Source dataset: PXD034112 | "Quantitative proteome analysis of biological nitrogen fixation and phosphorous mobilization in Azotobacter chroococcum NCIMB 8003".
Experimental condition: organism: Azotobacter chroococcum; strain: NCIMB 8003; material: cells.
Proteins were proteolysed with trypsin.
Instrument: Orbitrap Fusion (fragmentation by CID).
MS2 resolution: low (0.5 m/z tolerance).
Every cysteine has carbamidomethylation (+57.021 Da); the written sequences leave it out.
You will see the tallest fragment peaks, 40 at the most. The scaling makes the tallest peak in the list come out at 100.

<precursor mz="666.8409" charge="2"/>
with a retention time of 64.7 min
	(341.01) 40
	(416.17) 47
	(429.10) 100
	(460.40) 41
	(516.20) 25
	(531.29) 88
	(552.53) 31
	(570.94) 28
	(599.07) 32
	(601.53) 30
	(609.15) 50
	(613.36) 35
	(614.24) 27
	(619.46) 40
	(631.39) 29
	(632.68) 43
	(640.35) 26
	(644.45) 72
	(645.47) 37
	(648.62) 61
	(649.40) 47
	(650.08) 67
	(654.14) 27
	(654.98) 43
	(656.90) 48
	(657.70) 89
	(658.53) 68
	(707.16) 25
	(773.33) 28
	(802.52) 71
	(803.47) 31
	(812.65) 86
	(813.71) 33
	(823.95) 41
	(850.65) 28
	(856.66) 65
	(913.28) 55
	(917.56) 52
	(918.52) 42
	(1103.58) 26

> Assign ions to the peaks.
416.17 b3, 460.40 y4, 531.29 y5 or b4, 552.53 y10^2, 644.45 y6, 645.47 y6 isotope, 657.70 precursor-H2O^2, 802.52 y8, 803.47 y8 isotope, 917.56 y9, 1103.58 y10

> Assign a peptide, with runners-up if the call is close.
* NDWDGTLATLAR (prob. 0.99)

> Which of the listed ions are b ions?
b3.

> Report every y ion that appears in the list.
y4, y6, y8, y9 and y10.

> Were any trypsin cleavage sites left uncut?
None present.